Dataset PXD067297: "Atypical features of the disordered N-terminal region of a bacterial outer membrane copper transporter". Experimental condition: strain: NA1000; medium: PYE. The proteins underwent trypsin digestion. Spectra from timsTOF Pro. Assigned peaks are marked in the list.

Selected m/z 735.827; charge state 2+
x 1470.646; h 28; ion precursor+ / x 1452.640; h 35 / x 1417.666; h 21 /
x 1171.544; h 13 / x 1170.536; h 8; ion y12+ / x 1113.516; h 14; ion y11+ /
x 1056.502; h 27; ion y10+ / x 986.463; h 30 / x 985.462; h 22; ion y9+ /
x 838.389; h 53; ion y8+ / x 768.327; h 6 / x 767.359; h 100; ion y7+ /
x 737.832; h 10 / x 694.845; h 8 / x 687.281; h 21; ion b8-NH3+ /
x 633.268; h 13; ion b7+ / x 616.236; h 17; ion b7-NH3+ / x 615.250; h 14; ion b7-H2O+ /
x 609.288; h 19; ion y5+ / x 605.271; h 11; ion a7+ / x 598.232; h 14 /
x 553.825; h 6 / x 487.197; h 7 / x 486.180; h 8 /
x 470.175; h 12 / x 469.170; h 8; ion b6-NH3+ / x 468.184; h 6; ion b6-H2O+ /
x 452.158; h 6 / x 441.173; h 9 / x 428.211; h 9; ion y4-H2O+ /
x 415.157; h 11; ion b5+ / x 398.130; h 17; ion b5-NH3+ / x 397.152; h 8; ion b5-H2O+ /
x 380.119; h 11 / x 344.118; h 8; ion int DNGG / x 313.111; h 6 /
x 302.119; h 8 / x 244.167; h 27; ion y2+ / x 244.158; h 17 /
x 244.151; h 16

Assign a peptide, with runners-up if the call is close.
ADNGGAFAGTYSDPK, probability 0.99

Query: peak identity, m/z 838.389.
It is y8+ at m/z 838.389: the last 8 residues (AGTYSDPK), charge 1+.

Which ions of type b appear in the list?
b5 and b7.

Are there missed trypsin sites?
No missed cleavages.